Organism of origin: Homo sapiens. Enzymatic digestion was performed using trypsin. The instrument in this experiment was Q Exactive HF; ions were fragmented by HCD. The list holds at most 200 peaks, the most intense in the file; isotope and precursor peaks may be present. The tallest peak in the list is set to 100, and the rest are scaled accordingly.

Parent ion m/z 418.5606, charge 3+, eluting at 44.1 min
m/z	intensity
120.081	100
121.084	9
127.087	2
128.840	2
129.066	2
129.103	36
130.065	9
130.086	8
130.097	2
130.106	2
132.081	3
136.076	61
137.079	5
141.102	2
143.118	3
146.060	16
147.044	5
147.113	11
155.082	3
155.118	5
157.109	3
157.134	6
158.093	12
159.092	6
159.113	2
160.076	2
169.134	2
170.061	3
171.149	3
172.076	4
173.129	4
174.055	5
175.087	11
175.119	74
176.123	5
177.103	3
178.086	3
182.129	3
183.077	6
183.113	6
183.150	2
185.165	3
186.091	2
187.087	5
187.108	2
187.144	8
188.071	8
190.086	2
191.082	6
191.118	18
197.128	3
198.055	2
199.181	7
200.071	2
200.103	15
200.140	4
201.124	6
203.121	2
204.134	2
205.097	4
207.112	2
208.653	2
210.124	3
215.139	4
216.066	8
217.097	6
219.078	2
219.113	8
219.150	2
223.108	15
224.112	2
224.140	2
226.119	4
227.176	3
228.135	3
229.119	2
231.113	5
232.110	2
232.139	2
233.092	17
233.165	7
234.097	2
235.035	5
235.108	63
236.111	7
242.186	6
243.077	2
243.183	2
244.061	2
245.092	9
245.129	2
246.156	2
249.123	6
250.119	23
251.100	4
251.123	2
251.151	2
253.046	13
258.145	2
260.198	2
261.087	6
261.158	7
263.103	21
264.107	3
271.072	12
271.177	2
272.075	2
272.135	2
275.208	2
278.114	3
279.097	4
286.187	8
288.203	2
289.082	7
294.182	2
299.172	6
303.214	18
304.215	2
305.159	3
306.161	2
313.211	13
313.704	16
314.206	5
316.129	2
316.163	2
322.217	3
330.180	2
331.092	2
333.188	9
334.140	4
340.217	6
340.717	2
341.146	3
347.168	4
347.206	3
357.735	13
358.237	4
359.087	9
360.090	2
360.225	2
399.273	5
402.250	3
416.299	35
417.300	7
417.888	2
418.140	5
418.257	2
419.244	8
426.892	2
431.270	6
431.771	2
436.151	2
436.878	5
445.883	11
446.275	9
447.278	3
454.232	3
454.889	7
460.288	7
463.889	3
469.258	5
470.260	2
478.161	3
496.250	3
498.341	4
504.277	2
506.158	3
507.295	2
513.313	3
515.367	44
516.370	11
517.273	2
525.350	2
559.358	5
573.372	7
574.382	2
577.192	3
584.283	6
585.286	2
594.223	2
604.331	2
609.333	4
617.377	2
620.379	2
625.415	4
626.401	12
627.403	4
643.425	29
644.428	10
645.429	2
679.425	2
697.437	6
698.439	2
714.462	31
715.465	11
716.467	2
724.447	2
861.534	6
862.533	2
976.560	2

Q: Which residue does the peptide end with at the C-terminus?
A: R, that is, arginine.

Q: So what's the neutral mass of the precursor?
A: It comes to 1252.660 Da, via (m/z − 1.00728) × 3.

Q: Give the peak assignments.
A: y1 175.119, y2 303.214, y3 416.299, y3(2+) 208.653, y4 515.367, y5 643.425, y5(2+) 322.217, y6 714.462, y6(2+) 357.735, y7 861.534, y7(2+) 431.270, y8 976.560, b2 278.114, y1-H2O 157.109, y1-NH3 158.093, y2-NH3 286.187, y3-NH3 399.273, y3-NH3(2+) 200.140, y4-NH3 498.341, y5-NH3 626.401, y5-NH3(2+) 313.704, y6-NH3 697.437, b2-NH3 261.087, b5-NH3 594.223, a2 250.119, internal FA-CO 191.118, internal AQ 200.103, internal FA 219.113, internal QV 228.135, internal DF-CO 235.108, internal LK 242.186, internal DF 263.103, internal YD 279.097, internal AQV 299.172, internal DFA 334.140, imm(F) 120.081, imm(Y) 136.076, imm(F) isotope 121.084, imm(Y) isotope 137.079, y1 isotope 176.123, internal DF-CO isotope 236.111, a2 isotope 251.123, internal DF isotope 264.107, y2 isotope 304.215, y5-NH3(2+) isotope 314.206, y6(2+) isotope 358.237, y3 isotope 417.300, y7(2+) isotope 431.771, y4 isotope 516.370, y5-NH3 isotope 627.403, y5 isotope 644.428, y5 2nd isotope 645.429, y6-NH3 isotope 698.439, y6 isotope 715.465, y6 2nd isotope 716.467, y7 isotope 862.533

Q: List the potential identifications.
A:
1. NYDFAQVLKR	0.99

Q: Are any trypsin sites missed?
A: The missed-cleavage count is 1, with no cut after K9.